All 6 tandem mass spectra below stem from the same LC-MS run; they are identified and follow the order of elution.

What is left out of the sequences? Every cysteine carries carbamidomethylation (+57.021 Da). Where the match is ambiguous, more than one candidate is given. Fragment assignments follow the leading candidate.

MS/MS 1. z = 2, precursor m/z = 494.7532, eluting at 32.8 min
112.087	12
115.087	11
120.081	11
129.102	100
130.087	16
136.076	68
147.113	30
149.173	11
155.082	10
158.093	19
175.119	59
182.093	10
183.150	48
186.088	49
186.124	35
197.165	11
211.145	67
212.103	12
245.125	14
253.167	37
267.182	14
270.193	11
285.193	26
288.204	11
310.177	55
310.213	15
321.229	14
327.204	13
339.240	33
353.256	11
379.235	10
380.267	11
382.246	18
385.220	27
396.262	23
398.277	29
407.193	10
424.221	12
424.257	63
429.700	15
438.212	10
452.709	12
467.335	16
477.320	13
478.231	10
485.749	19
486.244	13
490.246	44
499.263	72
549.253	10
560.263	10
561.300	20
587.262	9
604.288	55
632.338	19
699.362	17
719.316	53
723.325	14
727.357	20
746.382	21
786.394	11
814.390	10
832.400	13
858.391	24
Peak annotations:
ion	m/z
y(1)+ +R	175.119
y(4)+ +PMS	490.246
y(5)+ +N	604.288
y(6)+ +D	719.316
y(7)++ +R	438.212
b(2)+ +LR	270.193
b(3)+ +D	385.220
b(4)+ +N	499.263
b(6)+ +PM	727.357
b(7)+ +S	814.390
y(1)-NH3+	158.093
y(2)-NH3+	245.125
y(5)-NH3+	587.262
y(7)-NH3+	858.391
y(7)-NH3++	429.700
b(2)-NH3+	253.167
a(6)+	699.362
a(7)+	786.394
parent-H2O++	485.749
parent-NH3++	486.244
R-NH3 immonium	112.087
Assignment: LRDNPMSR - secure
Modifications: none | Share of listed intensity explained: 35% | Bond coverage: 6 of 7 | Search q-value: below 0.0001

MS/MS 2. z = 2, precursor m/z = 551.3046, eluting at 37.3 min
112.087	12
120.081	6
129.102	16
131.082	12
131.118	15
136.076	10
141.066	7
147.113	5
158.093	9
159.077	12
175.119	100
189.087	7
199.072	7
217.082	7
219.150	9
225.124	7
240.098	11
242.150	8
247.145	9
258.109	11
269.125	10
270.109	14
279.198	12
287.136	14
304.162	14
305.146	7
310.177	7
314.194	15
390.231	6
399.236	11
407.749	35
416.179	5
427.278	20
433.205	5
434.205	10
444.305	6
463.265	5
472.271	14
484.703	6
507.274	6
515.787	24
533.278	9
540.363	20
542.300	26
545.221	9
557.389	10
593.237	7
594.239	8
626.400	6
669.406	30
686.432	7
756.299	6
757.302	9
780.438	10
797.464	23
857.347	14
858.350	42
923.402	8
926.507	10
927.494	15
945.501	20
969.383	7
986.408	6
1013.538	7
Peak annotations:
ion	m/z
y(1)+ +R	175.119
y(3)+ +IR	444.305
y(4)+ +I	557.389
y(4)++	279.198
y(5)+ +E	686.432
y(6)++ +Q	407.749
y(7)++ +E	472.271
y(8)++ +S	515.787
b(2)+ +AS	159.077
b(4)+ +EQ	416.179
b(5)+ +E	545.221
b(8)+ +IIR	927.494
y(1)-NH3+	158.093
y(2)-NH3+	314.194
y(3)-NH3+	427.278
y(4)-NH3+	540.363
y(5)-NH3+	669.406
y(6)-NH3+	797.464
y(6)-NH3++	399.236
y(7)-NH3+	926.507
y(7)-H2O++	463.265
y(8)-NH3+	1013.538
y(8)-NH3++	507.274
b(2)-H2O+	141.066
b(3)-H2O+	270.109
a(2)+	131.082
parent-H2O++	542.300
internal SE-CO	189.087
internal SE-H2O	199.072
internal SE	217.082
internal EQ-H2O	240.098
internal EQ	258.109
R-NH3 immonium	112.087
Assignment: ASEQEIIRR - secure
Modifications: none | Share of listed intensity explained: 62% | Bond coverage: 7 of 8 | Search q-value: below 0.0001

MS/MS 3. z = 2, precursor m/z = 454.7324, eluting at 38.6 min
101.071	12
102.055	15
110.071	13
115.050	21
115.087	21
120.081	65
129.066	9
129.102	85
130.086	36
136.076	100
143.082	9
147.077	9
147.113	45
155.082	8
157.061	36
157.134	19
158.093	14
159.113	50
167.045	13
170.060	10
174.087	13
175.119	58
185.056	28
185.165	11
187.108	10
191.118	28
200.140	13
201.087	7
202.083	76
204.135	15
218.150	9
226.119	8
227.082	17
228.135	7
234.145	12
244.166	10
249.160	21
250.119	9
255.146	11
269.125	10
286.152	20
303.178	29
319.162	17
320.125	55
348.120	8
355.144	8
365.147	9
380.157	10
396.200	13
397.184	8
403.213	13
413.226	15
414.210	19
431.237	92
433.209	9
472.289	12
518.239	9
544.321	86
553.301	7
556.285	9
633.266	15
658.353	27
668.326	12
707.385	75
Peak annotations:
ion	m/z
y(1)+ +R	175.119
y(2)+ +Q	303.178
y(3)+ +Q	431.237
y(4)+ +L	544.321
y(5)+ +Y	707.385
b(2)+ +SN	202.083
b(3)+ +Y	365.147
y(1)-NH3+	158.093
y(2)-NH3+	286.152
y(3)-H2O+	413.226
y(3)-NH3+	414.210
b(2)-NH3+	185.056
b(3)-NH3+	348.120
a(2)+	174.087
Q immonium	101.071
Y immonium	136.076
Assignment: SNYLQQR - secure
Modifications: none | Share of listed intensity explained: 42% | Bond coverage: 5 of 6 | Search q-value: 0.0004

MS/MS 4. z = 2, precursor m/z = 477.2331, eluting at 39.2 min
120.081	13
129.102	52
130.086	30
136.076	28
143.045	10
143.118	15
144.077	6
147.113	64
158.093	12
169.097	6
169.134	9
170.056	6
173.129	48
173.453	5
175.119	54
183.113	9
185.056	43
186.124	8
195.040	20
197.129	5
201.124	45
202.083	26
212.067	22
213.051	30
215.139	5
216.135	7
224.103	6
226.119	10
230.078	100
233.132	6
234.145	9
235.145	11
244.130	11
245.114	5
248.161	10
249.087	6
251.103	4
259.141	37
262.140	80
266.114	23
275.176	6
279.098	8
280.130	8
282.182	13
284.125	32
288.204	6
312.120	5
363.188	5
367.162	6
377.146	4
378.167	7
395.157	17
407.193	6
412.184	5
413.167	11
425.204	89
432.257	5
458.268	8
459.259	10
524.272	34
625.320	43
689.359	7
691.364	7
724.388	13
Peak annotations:
ion	m/z
y(1)+ +K	147.113
y(2)+ +D	262.140
y(3)+ +Y	425.204
y(4)+ +V	524.272
y(5)+ +T	625.320
y(6)+ +V	724.388
b(2)+ +DN	230.078
y(1)-H2O+	129.102
y(1)-NH3+	130.086
y(2)-H2O+	244.130
y(2)-NH3+	245.114
y(3)-H2O+	407.193
b(2)-H2O+	212.067
b(2)-NH3+	213.051
b(3)-NH3+	312.120
b(4)-H2O+	412.184
b(4)-NH3+	413.167
a(2)+	202.083
internal VT-CO	173.129
internal VT-H2O	183.113
internal VT	201.124
internal YD-CO	251.103
internal YD	279.098
internal VYD	378.167
Y immonium	136.076
Assignment: DNVTVYDK - secure
Modifications: none | Share of listed intensity explained: 62% | Bond coverage: 6 of 7 | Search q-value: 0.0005

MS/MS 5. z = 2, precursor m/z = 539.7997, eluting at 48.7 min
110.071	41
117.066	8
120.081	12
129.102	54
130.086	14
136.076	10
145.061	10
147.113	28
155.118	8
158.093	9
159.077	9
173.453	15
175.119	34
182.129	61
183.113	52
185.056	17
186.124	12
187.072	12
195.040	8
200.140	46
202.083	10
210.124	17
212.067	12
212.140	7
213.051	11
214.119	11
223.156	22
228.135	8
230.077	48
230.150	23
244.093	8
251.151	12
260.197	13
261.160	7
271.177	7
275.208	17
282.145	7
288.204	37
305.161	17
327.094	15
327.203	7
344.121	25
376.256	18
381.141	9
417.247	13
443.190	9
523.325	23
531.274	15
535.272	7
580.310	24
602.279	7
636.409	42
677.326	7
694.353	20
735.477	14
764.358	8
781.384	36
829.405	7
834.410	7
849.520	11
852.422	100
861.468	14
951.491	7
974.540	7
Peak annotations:
ion	m/z
y(1)+ +K	147.113
y(2)+ +K	275.208
y(3)+ +T	376.256
y(4)+ +F	523.325
y(5)+ +L	636.409
y(6)+ +V	735.477
y(7)+ +N	849.520
b(2)+ +DN	230.077
b(3)+ +N	344.121
b(4)+ +V	443.190
y(1)-H2O+	129.102
y(1)-NH3+	130.086
b(2)-H2O+	212.067
b(2)-NH3+	213.051
b(3)-NH3+	327.094
a(2)+	202.083
internal NVL	327.203
F immonium	120.081
Assignment: DNNVLFTKK - secure
Modifications: none | Share of listed intensity explained: 31% | Bond coverage: 7 of 8 | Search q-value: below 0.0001
Further peaks fit a co-eluting peptide: QVASNYELR (2+), giving y(1)+ 175.119, b(2)+ 228.135, y(2)+ 288.204, y(3)+ 417.247, y(4)+ 580.310, y(5)+ 694.353, y(6)+ 781.384, y(7)+ 852.422, y(8)+ 951.491

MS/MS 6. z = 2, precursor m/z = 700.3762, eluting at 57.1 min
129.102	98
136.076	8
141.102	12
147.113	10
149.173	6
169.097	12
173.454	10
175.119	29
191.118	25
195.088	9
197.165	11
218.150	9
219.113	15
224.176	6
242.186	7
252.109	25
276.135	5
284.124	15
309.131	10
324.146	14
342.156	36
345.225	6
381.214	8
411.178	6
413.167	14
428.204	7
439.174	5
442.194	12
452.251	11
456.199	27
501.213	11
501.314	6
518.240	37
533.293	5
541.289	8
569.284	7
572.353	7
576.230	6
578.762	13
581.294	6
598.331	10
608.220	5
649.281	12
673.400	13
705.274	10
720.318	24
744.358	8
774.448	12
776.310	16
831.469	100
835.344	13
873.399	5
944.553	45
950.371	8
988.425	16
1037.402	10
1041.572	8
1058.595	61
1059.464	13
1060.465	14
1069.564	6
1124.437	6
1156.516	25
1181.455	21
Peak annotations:
ion	m/z
y(1)+ +R	175.119
y(3)+ +GI	345.225
y(5)+ +GV	501.314
y(6)+ +A	572.353
y(7)+ +T	673.400
y(8)+ +T	774.448
y(9)+ +G	831.469
y(10)+ +I	944.553
y(11)+ +N	1058.595
y(12)++ +H	598.331
b(3)+ +FGH	342.156
b(4)+ +N	456.199
b(5)+ +I	569.284
y(11)-NH3+	1041.572
b(3)-H2O+	324.146
b(4)-NH3+	439.174
a(4)+	428.204
a(5)+	541.289
internal GHN	309.131
Assignment: FGHNIGTTAGVGIR - secure
Modifications: none | Share of listed intensity explained: 40% | Bond coverage: 10 of 13 | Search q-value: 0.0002
Further peaks fit a co-eluting peptide: KIPADEYEAYAK (2+), giving y(1)+ 147.113, y(2)+ 218.150, b(2)+ 242.186, y(3)+ 381.214, y(4)+ 452.251, y(5)+ 581.294, y(6)+ 744.358, y(7)+ 873.399, y(8)+ 988.425, y(9)+ 1059.464, y(10)+ 1156.516

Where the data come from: Sample origin: Fusobacterium nucleatum subsp. nucleatum ATCC 23726. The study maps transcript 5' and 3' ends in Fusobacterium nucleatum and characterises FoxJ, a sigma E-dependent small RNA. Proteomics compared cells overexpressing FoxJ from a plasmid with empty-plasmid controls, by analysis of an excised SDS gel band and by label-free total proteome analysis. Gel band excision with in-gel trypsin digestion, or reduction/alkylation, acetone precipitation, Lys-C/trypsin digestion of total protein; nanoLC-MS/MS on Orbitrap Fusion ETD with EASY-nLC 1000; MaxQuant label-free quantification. Recorded for this sample: strain: ATCC 23726; material: cells; genome: NZ_CP028109.1. Digestion of the proteins employed trypsin. Tandem mass spectra were obtained on Orbitrap Fusion by means of HCD fragmentation.